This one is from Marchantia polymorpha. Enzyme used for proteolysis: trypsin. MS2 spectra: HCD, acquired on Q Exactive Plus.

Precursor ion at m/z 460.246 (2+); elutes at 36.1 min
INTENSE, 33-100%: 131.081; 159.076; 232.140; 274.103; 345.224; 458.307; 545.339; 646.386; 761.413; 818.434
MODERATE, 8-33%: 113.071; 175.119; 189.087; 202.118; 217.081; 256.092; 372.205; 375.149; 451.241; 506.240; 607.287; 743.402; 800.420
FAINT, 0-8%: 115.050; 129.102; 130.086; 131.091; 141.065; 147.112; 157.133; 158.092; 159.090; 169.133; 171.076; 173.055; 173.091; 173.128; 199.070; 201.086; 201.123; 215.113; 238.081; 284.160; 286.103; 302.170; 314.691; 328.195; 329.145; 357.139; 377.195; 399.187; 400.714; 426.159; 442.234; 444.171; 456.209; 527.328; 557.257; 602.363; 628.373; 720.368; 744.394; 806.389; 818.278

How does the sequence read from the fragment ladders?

The neutral mass calculated from the precursor m/z 460.246 and charge 2+ is 918.477 Da.

The y ions, taken from the C-terminus, build up from water plus a proton (19.018):
y1 175.119: +156.101 = R
y2 232.140: +57.021 = G
y3 345.224: +113.084 = L/I
y4 458.307: +113.083 = L/I
y5 545.339: +87.032 = S
y6 646.386: +101.047 = T
y7 761.413: +115.027 = D
y8 818.434: +57.021 = G
Gap from the last y ion to MH+: 101.05 = T

From the N-terminus, the b series, with one proton (1.007) as its origin:
b2 159.076: +158.069 = a gap that fits A + S, or G + T (order open)
b3 274.103: +115.027 = D
b4 375.149: +101.046 = T

The peptide in the match is TGDTSLLGR, at 918.477 Da by calculation. The mass differences alone cannot distinguish L from I.

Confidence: 0.99
Peaks accounted for: 646.39 (y6) | 545.34 (y5) | 761.41 (y7) | 159.08 (b2) | 818.43 (y8) | 274.10 (b3) | 131.08 (a2) | 458.31 (y4) | 345.22 (y3) | 232.14 (y2) | 175.12 (y1) | 256.09 (b3-H2O) | 217.08 (int DT) | 743.40 (y7-H2O) | 375.15 (b4) | 189.09 (int TS) | 372.21 (y7-H2O++) | 800.42 (y8-H2O) | 451.24 (precursor-H2O++) | 158.09 (y1-NH3) | 400.71 (y8-H2O++) | 357.14 (b4-H2O) | 328.20 (y3-NH3) | 141.07 (b2-H2O) | 215.11 (y2-NH3) | 171.08 (int TS-H2O) | 314.69 (y6-H2O++) | 284.16 (int TSL-H2O) | 444.17 (b5-H2O) | 173.13 (int SL-CO) | 201.12 (int SL) | 628.37 (y6-H2O) | 527.33 (y5-H2O) | 173.06 (int GD) | 199.07 (int DT-H2O) | 557.26 (b6-H2O) | 302.17 (int TSL) | 744.39 (y7-NH3)
Probably mixed in: EALTEAMR, charge 2, m/z 460.73; its peaks: 201.09 (b2) | 377.20 (y3) | 506.24 (y4) | 607.29 (y5) | 720.37 (y6)